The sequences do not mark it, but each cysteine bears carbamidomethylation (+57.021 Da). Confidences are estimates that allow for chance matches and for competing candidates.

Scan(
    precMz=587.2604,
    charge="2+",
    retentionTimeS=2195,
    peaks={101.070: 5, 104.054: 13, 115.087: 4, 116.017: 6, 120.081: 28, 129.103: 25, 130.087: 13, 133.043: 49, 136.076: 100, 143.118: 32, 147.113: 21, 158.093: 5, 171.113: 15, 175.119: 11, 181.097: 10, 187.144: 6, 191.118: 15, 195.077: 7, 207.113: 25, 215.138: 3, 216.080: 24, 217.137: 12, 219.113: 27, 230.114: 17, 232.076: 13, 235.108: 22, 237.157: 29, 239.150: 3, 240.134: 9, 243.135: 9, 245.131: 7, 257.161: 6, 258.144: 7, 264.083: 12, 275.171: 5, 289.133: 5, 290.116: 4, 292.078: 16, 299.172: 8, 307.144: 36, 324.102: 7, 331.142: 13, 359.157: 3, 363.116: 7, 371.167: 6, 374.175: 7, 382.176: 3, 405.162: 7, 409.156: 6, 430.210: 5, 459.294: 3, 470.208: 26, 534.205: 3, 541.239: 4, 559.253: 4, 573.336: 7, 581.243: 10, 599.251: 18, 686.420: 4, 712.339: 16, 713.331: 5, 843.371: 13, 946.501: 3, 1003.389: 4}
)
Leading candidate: VACMIEYCK, probability 99%
Mods: only the fixed ones
Monoisotopic mass: 1172.5028 Da
Bonds covered: 7 of 8
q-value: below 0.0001
Identified fragments: y1 = 147.113, y2 = 307.144, y3 = 470.208, y4 = 599.251, y5 = 712.339, y6 = 843.371, b2 = 171.113, b3 = 331.142, y1-H2O = 129.103, y1-NH3 = 130.087, y2-H2O = 289.133, y2-NH3 = 290.116, y4-H2O = 581.243, a2 = 143.118, int ACM = 363.116, int MIE = 374.175, int CMI = 405.162, int CMIE = 534.205, imm(M) = 104.054, imm(C(cam)) = 133.043, imm(Y) = 136.076

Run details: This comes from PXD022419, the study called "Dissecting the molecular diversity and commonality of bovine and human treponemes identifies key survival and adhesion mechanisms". The sample: material: cell pellet. Peptides were generated by digestion with trypsin. Recorded on Q Exactive.